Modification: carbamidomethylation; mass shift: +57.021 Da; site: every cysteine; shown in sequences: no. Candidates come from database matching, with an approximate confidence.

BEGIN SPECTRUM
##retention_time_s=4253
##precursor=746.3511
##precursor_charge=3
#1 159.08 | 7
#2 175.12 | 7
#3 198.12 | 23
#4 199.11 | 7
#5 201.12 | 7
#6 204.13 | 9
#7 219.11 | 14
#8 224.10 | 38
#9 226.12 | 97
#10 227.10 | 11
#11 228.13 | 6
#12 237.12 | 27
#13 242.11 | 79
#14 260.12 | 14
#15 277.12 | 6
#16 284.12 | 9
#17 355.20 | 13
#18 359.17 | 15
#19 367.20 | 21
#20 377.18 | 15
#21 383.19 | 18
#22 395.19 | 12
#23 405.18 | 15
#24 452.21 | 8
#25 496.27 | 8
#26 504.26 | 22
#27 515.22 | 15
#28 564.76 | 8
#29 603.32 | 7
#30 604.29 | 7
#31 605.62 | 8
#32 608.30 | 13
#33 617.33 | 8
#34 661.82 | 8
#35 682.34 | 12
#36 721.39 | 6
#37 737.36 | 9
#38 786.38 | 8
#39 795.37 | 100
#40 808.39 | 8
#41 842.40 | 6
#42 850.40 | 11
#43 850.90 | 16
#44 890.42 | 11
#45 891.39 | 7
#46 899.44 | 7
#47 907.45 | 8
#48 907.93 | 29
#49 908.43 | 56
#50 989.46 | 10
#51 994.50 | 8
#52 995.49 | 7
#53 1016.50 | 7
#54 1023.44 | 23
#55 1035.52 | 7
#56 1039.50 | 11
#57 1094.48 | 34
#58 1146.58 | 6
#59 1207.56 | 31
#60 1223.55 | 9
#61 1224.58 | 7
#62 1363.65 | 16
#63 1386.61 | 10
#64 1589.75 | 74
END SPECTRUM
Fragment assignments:
mz,ion
204.13,y2 +GK
367.20,y3 +Y
504.26,y4 +H
617.33,y5 +L
1023.44,y8 +DCM
1094.48,y9 +A
1207.56,y10 +L
1363.65,y12 +GV
1589.75,y14 +PE
795.37,y14++
907.93,y16++ +PQ
989.46,y17++ +Y
159.08,b2 +AS
260.12,b3 +T
891.39,y7-NH3
786.38,y14-H2O++
850.40,y15-H2O++
850.90,y15-NH3++
242.11,b3-H2O
405.18,b4-H2O
198.12,int PQ-CO
199.11,int PE-CO
226.12,int PQ
227.10,int PE
284.12,int PEG
383.19,int PEGV
452.21,int PQPE
496.27,int PEGVL
608.30,int PQPEGV
Peptide call: ASTYPQPEGVLADCMLHYGK
Posterior probability: 99%
Modified residues: only the fixed ones; Molecular formula: C98H149N25O31S2; Precursor mass error: +1.0 ppm; Intensity explained: 64%; Cleavages seen: 12 of 19; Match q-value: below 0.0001; Neutral mass: 2236.031 Da

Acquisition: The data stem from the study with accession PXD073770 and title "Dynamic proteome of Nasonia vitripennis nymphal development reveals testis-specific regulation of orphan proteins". This one is from Nasonia vitripennis. Tissues crushed in liquid nitrogen, lysed in PBS with 0.1% SDS and protease inhibitors; 15 µg short-run SDS-PAGE, single band in-gel reduced, alkylated, trypsin-digested; label-free nanoLC-MS/MS on Q Exactive HF. Digestion of the proteins employed trypsin. Recorded on Q Exactive HF.